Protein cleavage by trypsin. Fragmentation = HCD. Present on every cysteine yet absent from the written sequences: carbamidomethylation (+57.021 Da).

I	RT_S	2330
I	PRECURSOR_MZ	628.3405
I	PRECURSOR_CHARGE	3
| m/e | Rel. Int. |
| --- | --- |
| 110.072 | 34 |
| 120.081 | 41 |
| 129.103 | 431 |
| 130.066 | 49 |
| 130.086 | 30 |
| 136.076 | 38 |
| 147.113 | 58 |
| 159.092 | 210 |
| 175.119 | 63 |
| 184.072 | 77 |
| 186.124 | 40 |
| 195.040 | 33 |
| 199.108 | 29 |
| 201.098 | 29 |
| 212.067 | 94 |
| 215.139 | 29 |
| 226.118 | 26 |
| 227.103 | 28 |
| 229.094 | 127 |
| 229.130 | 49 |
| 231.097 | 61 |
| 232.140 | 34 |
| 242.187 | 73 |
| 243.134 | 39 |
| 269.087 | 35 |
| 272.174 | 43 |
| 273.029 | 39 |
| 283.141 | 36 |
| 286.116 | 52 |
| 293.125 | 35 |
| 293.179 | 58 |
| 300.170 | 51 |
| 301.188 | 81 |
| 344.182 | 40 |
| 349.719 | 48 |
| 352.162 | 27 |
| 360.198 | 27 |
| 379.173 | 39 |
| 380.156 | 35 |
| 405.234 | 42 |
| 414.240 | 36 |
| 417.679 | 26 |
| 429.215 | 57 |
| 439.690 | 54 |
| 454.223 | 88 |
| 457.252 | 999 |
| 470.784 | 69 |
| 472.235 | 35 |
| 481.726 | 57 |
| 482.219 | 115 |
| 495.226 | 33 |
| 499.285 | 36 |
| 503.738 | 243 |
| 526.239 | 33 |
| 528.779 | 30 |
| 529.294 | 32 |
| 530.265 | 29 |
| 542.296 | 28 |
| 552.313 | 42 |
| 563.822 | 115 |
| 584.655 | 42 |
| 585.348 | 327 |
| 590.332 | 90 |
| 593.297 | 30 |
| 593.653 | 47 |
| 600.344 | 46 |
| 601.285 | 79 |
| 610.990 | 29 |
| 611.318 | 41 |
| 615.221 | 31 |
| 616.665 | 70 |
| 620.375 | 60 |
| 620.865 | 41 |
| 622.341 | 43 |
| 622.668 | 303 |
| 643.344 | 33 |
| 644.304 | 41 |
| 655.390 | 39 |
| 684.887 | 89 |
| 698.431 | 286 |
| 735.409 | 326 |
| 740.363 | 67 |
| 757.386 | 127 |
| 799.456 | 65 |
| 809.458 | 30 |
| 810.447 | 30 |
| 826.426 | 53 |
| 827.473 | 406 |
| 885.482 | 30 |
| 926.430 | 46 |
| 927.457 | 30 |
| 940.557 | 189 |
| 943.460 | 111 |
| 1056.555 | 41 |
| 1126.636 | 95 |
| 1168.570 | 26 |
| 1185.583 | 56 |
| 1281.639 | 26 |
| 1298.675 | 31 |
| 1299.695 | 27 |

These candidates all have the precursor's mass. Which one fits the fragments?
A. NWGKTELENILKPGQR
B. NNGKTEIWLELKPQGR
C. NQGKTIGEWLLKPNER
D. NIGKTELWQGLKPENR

Answer: B
b and y ions matched in the spectrum: 11 for A, 29 for B, 3 for C and 3 for D.

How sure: 99%
Assigned peaks: {"159.092": "imm(W)", "175.119": "y1", "186.124": "internal-GK", "201.098": "a2", "212.067": "b2-NH3", "215.139": "internal-EI-CO", "226.118": "internal-PQ", "229.094": "b2", "229.130": "y4++", "231.097": "internal-TE", "232.140": "y2", "242.187": "internal-LK", "243.134": "internal-EI", "269.087": "b3-NH3", "272.174": "internal-IW-CO", "283.141": "internal-PQG", "286.116": "b3", "293.179": "y5++", "300.170": "internal-IW", "344.182": "internal-TEI", "349.719": "y6++", "360.198": "y3", "405.234": "y7-H2O++", "414.240": "y7++", "429.215": "internal-EIW", "457.252": "y4", "470.784": "y8++", "472.235": "b8++", "528.779": "b9++", "530.265": "internal-TEIW", "542.296": "internal-EIWL", "552.313": "y14+++", "563.822": "y9++", "585.348": "y5", "590.332": "y15+++", "593.297": "b10++", "622.341": "p-H2O+++", "622.668": "p-NH3+++", "644.304": "b6", "684.887": "y11++", "698.431": "y6", "735.409": "y12++", "740.363": "b7-NH3", "757.386": "b7", "799.456": "y13++", "809.458": "y7-H2O", "810.447": "y7-NH3", "827.473": "y7", "926.430": "b8-NH3", "940.557": "y8", "943.460": "b8", "1056.555": "b9", "1126.636": "y9", "1168.570": "b10-NH3", "1185.583": "b10", "1281.639": "b11-NH3", "1298.675": "b11"}